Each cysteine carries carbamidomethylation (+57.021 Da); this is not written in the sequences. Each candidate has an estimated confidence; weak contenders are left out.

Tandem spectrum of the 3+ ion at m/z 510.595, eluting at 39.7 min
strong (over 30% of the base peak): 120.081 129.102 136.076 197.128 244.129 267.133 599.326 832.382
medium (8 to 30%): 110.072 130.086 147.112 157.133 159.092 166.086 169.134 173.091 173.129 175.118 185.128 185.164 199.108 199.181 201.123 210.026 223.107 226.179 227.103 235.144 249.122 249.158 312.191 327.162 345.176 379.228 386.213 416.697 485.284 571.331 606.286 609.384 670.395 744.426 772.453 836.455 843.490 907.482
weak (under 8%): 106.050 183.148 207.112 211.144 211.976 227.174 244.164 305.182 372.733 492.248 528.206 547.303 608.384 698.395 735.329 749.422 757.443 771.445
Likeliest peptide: RGTAVNVPEWDASK
Posterior probability: 99%
Modifications: none | Chemical formula: C66H104N20O22 | Theoretical neutral mass: 1528.7634 Da | Explained intensity: 34% | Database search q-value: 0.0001 | Residues the ladder does not order: R1-A4, W10-D11, A12-S13
Identified fragments:
y_1	147.112
y_3	305.182
y_5	606.286
y_6	735.329
y_7	832.382
y_7++	416.697
b_4	386.213
b_5	485.284
b_6	599.326
b_7	698.395
y_1-H2O	129.102
y_1-NH3	130.086
a_6	571.331
a_7	670.395
int. PEWD	528.206
immonium W	159.092

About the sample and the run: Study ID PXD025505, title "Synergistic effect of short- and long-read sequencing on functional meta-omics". Digestion: trypsin. Spectrometer: Q Exactive HF.